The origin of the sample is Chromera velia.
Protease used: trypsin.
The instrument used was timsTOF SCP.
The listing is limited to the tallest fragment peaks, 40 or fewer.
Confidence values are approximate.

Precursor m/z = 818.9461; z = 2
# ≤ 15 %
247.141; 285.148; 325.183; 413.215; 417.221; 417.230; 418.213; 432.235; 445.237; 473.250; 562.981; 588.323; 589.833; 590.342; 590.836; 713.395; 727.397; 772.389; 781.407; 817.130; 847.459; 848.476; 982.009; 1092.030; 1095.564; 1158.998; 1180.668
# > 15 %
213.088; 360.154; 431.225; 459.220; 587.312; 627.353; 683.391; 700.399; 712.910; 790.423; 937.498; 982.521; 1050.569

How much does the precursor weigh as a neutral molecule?
It comes to 1635.878 Da, via (m/z − 1.00728) × 2.

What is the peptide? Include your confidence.
PDFVKLFYPLNQR
Confidence: 0.99

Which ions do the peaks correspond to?
b2 at 213.088, int FV at 247.141, int PLN at 325.183, b3 at 360.154, y3 at 417.221, a4 at 431.225, b4 at 459.220, b5 at 587.312, y9^2+ at 589.833, y5 at 627.353, b6 at 700.399, y11^2+ at 712.910, y6 at 790.423, b7 at 847.459, y7 at 937.498, y8 at 1050.569

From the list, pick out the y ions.
y3, y5, y6, y7, y8, y9 and y11.